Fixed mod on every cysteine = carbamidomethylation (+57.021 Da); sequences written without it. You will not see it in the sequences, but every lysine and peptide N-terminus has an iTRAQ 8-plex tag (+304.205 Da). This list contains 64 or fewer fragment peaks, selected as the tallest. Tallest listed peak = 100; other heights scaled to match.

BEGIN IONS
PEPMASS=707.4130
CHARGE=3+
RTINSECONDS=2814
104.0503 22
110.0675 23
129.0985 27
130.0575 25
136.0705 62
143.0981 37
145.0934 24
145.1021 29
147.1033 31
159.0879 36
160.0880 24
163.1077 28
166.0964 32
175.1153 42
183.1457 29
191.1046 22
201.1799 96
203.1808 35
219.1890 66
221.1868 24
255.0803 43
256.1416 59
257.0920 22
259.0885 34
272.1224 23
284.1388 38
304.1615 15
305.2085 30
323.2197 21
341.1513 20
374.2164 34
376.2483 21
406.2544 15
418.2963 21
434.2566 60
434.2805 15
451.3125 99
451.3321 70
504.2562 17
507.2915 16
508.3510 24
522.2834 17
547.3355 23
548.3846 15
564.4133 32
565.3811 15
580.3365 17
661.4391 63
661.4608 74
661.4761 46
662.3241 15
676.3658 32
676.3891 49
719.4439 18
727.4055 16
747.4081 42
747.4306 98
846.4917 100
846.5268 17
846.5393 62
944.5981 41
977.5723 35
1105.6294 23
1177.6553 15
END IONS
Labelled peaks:
y1: 451.3125
y2: 564.4133
y3: 661.4608
y5: 944.5981
b1: 434.2566
b2: 547.3355
b3: 676.3891
b4: 747.4081
b5: 846.4917
a1: 406.2544
imm M: 104.0503
ID: EIEAVMAGAPWPIK [0.99]
Elemental formula: C84[13C]14H158N22[15N]2O25S
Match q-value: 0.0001
Protein match: Xaa-Pro dipeptidase (Ahy_B03g064700, A0A445A065)
Protein's organism: Arachis hypogaea

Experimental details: Source organism: Arachis hypogaea. Protein digestion was performed with trypsin. Acquisition instrument: TripleTOF 5600.